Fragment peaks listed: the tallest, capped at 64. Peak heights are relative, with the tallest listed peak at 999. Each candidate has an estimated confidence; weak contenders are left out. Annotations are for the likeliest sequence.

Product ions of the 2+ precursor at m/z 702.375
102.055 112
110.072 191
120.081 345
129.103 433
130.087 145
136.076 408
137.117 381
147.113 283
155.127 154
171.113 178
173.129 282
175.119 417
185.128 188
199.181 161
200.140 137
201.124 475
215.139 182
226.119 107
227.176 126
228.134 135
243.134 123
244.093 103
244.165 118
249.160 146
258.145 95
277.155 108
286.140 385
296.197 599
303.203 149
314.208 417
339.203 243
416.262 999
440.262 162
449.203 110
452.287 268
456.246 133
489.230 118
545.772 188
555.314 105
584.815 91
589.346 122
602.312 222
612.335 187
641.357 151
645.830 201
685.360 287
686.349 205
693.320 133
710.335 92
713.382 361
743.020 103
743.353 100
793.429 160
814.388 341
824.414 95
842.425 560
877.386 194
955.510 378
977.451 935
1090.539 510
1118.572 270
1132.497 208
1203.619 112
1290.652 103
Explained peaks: 147.113 -> y1 +K, 303.203 -> y3 +GV, 440.262 -> y4 +H, 814.388 -> y7 +ENM, 977.451 -> y8 +Y, 489.230 -> y8^2+, 1090.539 -> y9 +L, 545.772 -> y9^2+, 1203.619 -> y10 +I, 602.312 -> y10^2+, 1290.652 -> y11 +S, 645.830 -> y11^2+, 201.124 -> b2 +IS, 314.208 -> b3 +I, 129.103 -> y1-18, 130.087 -> y1-17, 296.197 -> b3-18, 173.129 -> a2, 102.055 -> Imm-E, 110.072 -> Imm-H, 136.076 -> Imm-Y
Likeliest peptide: ISILYENMHGVK
Posterior probability: 99%
Molecular formula: C63H102N16O18S
Theoretical neutral mass: 1402.7279 Da
Explained intensity: 41%
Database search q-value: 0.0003
Protein: Dynein light intermediate chain (Dlic, Q9VZ20)
Residues: 315-326
Organism: Drosophila melanogaster
Residues whose order the peaks leave open: E6-M8, G10-V11

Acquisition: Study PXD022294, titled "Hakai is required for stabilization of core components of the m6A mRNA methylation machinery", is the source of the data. The sample was obtained from Drosophila melanogaster. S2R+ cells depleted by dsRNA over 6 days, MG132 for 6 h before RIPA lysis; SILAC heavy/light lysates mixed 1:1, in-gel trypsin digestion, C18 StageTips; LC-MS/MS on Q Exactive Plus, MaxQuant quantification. The peptides come from proteins digested with trypsin. MS/MS on Q Exactive Plus, fragmentation by HCD.